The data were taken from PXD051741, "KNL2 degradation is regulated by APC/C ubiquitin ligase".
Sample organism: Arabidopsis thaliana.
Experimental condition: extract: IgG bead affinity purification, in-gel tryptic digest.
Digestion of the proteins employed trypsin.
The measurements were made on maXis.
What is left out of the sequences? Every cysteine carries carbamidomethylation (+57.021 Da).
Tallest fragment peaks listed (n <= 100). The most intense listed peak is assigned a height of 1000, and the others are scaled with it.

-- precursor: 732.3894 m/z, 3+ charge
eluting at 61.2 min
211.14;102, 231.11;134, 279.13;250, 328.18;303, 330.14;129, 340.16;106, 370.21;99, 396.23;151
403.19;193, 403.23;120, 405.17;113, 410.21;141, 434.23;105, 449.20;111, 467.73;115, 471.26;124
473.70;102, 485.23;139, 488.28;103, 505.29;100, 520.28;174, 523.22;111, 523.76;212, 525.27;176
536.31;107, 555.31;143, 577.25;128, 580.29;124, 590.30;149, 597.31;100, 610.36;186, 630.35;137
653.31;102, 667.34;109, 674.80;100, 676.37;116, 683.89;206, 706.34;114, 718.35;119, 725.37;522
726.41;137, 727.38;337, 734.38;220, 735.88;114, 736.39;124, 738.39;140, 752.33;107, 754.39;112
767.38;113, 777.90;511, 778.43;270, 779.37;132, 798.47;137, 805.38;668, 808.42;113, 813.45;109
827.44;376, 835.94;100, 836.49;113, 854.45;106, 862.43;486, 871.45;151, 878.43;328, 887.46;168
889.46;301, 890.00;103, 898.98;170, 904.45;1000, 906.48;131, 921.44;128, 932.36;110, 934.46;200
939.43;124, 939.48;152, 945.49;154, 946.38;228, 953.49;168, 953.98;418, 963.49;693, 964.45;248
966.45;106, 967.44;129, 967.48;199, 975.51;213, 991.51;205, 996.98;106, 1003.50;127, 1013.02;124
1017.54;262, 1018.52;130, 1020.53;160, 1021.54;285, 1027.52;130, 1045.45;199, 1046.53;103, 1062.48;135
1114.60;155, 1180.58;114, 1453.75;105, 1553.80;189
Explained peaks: y17++ = 963.49, y6 = 725.37, y13++ = 777.90, y7 = 862.43, y14++ = 827.44, y12++ = 727.38, y8 = 975.51, b6-NH3 = 525.27, b9-H2O = 887.46, y18++ = 1013.02, y12 = 1453.75
Peptide candidates:
1) GLVGNTVTYTTLIHGFFQAR | 0.90
Modified residues: none
Elemental formula: C101H155N27O28
Calculated mass: 2194.1535 Da
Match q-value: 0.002
Measured neutral mass: 2194.146 Da
Residues whose order the peaks leave open: G1-L2, G4-T6, Y9-L12, G15-R20
Another precursor seems to contribute: VDLLNQEIEFLK (2+), giving b3 = 328.18, y4 = 536.31, b5 = 555.31, y6 = 778.43, y8 = 1020.53